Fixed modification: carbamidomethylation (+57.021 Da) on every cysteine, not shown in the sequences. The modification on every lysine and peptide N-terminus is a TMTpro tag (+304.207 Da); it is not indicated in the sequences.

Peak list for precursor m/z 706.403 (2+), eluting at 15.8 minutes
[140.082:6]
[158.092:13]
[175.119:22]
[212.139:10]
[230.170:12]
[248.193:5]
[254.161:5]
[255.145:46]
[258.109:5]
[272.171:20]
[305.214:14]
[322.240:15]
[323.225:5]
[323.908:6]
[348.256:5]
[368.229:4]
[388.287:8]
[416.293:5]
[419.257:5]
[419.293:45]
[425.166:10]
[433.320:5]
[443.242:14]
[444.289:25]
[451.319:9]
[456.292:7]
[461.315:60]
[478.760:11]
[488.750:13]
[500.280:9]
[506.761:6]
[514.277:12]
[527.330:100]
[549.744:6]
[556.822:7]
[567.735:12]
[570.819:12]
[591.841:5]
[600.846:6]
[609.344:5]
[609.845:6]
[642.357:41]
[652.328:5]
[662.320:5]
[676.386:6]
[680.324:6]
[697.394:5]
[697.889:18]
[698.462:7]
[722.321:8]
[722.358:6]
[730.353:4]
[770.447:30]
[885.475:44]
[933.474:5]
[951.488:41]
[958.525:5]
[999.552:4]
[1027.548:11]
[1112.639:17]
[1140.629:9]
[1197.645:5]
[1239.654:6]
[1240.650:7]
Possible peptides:
  RPPDDAALPR (confidence 99%)
Calculated mass: 1410.7904 Da | Intensity explained: 66% | Bonds covered: 7 of 9 | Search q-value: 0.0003 | Stretches of unproven order: P2-D4
Peaks accounted for: y1 175.119, y2 272.171, y4 456.292, y5 527.330, y6 642.357, y9 951.488, b1 461.315, b4 770.447, b5 885.475, b5(2+) 443.242, b6(2+) 478.760, b7 1027.548, b7(2+) 514.277, b8 1140.629, b8(2+) 570.819, y1-17 158.092, y2-18 254.161, y2-17 255.145, y3-17 368.229, y9-18 933.474, a1 433.320, a7 999.552, a8 1112.639, p-18(2+) 697.394, p-17(2+) 697.889, internal-DAA 258.109, internal-PPDD 425.166, whole tag 305.214

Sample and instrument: The sample was taken from Rattus norvegicus. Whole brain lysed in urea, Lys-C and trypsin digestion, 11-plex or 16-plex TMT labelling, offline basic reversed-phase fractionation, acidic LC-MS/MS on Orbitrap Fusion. Experimental condition: material: whole brain. The protease used was trypsin. Mass spectrometer Orbitrap Fusion, fragmentation HCD.